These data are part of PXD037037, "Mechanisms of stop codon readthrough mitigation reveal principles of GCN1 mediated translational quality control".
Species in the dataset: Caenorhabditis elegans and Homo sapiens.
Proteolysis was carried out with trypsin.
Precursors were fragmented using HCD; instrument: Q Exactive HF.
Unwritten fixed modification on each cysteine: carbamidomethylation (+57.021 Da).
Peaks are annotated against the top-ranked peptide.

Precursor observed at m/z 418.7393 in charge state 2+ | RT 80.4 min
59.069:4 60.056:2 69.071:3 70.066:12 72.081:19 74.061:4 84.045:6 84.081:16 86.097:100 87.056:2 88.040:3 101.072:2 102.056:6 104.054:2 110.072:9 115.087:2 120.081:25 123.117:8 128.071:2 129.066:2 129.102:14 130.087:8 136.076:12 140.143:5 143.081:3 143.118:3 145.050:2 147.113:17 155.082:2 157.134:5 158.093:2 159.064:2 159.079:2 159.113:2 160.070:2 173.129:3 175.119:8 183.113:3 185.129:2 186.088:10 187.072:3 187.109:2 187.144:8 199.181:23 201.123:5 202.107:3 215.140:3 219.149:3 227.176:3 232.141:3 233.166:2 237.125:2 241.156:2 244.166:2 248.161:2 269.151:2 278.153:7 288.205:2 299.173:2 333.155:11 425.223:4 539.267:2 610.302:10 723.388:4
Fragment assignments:
147.113: y1 +K
278.153: y2 +M
425.223: y3 +F
539.267: y4 +N
610.302: y5 +A
723.388: y6 +I
227.176: b2 +II
129.102: y1-H2O
130.087: y1-NH3
199.181: a2
157.134: int(IA-CO)
158.093: int(AN-CO)
185.129: int(IA)
186.088: int(AN)
299.173: int(IAN)
333.155: int(ANF)
84.081: Imm-K-NH3
86.097: Imm-L/I
87.056: Imm-N
104.054: Imm-M
120.081: Imm-F
Sequence: IIANFMK - firm
Bond coverage: 6 of 6
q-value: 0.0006
Taxon: Caenorhabditis elegans
Order taken from the database: none